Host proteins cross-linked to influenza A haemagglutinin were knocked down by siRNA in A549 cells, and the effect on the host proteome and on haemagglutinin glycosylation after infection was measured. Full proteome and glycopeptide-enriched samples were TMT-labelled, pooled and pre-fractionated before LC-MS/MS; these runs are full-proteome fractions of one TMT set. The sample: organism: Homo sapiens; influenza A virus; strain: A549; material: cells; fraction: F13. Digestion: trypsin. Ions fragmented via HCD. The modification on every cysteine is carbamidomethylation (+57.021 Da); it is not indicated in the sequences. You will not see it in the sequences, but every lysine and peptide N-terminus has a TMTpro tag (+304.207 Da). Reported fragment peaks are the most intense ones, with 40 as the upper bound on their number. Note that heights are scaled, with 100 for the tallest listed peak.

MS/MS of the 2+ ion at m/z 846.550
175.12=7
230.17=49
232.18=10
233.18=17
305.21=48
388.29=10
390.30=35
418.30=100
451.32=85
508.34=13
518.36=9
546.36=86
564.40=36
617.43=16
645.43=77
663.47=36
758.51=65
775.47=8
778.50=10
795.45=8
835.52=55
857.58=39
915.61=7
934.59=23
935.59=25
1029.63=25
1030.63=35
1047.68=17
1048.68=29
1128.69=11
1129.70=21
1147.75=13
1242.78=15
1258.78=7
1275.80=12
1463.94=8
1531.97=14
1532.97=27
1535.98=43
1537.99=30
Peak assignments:
m/z 451.32: y1
m/z 564.40: y2
m/z 663.47: y3
m/z 778.50: y4
m/z 835.52: y5
m/z 934.59: y6
m/z 1047.68: y7
m/z 418.30: b1
m/z 546.36: b2
m/z 645.43: b3
m/z 758.51: b4
m/z 857.58: b5
m/z 1029.63: b7
m/z 1128.69: b8
m/z 390.30: a1
m/z 518.36: a2
m/z 617.43: a3
m/z 305.21: cleaved tag
m/z 935.59: y6 isotope
Leading candidate: LQVLVGDVLK
Chance of being right: 0.99
Lower-ranked matches: none found
Modified residues: only the fixed ones
Molecular formula: C66[13C]14H140N14[15N]4O20
Theoretical neutral mass: 1691.0842 Da
Explained intensity: 68%
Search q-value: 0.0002
Protein: Dimethyladenosine transferase (DIMT1, Q9UNQ2)
Location: 107-116
Protein's organism: Homo sapiens
Precursor neutral mass: 1691.085 Da
Order taken from the database: none